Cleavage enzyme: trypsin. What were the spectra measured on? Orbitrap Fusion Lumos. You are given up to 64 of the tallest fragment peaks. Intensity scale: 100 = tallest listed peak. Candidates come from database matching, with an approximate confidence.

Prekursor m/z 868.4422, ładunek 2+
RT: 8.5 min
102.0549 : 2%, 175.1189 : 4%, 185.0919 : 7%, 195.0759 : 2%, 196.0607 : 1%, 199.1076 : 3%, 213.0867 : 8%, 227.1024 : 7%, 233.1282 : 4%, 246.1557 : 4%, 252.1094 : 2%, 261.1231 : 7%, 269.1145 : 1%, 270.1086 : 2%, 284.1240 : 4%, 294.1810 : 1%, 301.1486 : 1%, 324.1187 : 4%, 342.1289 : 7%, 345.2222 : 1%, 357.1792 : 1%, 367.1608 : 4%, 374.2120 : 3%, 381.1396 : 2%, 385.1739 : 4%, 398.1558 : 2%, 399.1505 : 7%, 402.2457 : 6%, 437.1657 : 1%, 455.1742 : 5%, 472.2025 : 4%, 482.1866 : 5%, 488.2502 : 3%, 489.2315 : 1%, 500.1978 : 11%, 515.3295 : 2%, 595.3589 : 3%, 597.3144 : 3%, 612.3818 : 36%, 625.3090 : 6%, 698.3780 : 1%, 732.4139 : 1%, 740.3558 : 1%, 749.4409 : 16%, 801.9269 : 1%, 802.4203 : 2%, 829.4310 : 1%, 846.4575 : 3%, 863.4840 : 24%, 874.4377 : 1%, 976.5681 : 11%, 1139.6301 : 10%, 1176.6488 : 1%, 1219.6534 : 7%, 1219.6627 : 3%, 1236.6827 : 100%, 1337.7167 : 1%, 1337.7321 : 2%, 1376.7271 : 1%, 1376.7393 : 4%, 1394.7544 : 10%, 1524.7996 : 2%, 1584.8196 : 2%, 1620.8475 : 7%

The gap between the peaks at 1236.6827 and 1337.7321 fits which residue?
Peak-to-peak difference 101.0494; matches threonine (T), residue mass 101.0477.

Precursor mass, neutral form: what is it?
That works out to 1734.870 Da: (m/z − 1.00728) × 2.

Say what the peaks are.
imm E (102.0549); y1 (175.1189); a2 (185.0919); b2-H2O (195.0759); int(TP) (199.1076); b2 (213.0867); int(PE) (227.1024); int(PY-CO) (233.1282); y2 (246.1557); int(NH) (252.1094); int(PY) (261.1231); int(PEG) (284.1240); b3-H2O (324.1187); b3 (342.1289); y3 (345.2222); b4-H2O (381.1396); int(PEGT) (385.1739); b4 (399.1505); y4 (402.2457); a5 (472.2025); b5-H2O (482.1866); int(PYIN) (488.2502); b5 (500.1978); y5 (515.3295); y6-NH3 (595.3589); y6 (612.3818); int(PYINH) (625.3090); y7-NH3 (732.4139); y7 (749.4409); y15-H2O 2+ (801.9269); y15-NH3 2+ (802.4203); y8-NH3 (846.4575); y8 (863.4840); y9 (976.5681); y10 (1139.6301); y11-NH3 (1219.6627); y11 (1236.6827); y12 (1337.7321); y13-H2O (1376.7393); y13 (1394.7544); y15 (1620.8475)

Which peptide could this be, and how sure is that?
DPEGTPYINHPIGVAR (very high)